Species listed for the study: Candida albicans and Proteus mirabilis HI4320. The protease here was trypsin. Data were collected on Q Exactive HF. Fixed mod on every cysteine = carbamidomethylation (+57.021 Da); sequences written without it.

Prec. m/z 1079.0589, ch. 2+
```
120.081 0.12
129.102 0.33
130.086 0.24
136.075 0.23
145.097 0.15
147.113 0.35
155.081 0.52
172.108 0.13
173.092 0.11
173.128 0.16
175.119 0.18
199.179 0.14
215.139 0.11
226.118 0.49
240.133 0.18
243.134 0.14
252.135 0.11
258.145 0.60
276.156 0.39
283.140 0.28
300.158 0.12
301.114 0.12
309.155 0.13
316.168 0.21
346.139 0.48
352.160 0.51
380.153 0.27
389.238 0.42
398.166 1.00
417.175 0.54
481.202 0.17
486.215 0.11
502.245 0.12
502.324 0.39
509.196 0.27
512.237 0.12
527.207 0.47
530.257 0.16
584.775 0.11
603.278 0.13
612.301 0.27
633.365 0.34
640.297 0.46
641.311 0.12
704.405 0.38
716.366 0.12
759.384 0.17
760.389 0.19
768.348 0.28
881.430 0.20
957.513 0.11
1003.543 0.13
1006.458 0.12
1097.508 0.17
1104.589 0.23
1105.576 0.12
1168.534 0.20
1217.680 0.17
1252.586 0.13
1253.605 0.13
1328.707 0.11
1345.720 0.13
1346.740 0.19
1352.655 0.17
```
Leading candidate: TAPGAGDEIQLTDAIAMLIEK
ID confidence: 0.99
Modified residues: none
Mass error: -0.1 ppm
Matched intensity: 51%
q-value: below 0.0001
Precursor neutral mass: 2156.103 Da
Marked peaks:
```
120.081 0.12 [?]
129.102 0.33 [y(1)-H2O]
130.086 0.24 [y(1)-NH3]
136.075 0.23 [?]
145.097 0.15 [a(2)]
147.113 0.35 [y(1)]
155.081 0.52 [b(2)-H2O]
172.108 0.13 [?]
173.092 0.11 [b(2)]
173.128 0.16 [?]
175.119 0.18 [?]
199.179 0.14 [?]
215.139 0.11 [?]
226.118 0.49 [APG internal]
240.133 0.18 [?]
243.134 0.14 [?]
252.135 0.11 [b(3)-H2O]
258.145 0.60 [y(2)-H2O]
276.156 0.39 [y(2)]
283.140 0.28 [PGAG internal]
300.158 0.12 [?]
301.114 0.12 [GAGD internal]
309.155 0.13 [b(4)-H2O]
316.168 0.21 [IAM internal]
346.139 0.48 [?]
352.160 0.51 [?]
380.153 0.27 [?]
389.238 0.42 [y(3)]
398.166 1.00 [PGAGD internal]
417.175 0.54 [?]
481.202 0.17 [?]
486.215 0.11 [?]
502.245 0.12 [?]
502.324 0.39 [y(4)]
509.196 0.27 [?]
512.237 0.12 [?]
527.207 0.47 [PGAGDE internal]
530.257 0.16 [?]
584.775 0.11 [?]
603.278 0.13 [?]
612.301 0.27 [?]
633.365 0.34 [y(5)]
640.297 0.46 [?]
641.311 0.12 [?]
704.405 0.38 [y(6)]
716.366 0.12 [?]
759.384 0.17 [?]
760.389 0.19 [?]
768.348 0.28 [?]
881.430 0.20 [?]
957.513 0.11 [?]
1003.543 0.13 [y(9)]
1006.458 0.12 [?]
1097.508 0.17 [?]
1104.589 0.23 [y(10)]
1105.576 0.12 [?]
1168.534 0.20 [?]
1217.680 0.17 [y(11)]
1252.586 0.13 [b(13)-NH3]
1253.605 0.13 [?]
1328.707 0.11 [y(12)-NH3]
1345.720 0.13 [y(12)]
1346.740 0.19 [?]
1352.655 0.17 [?]
```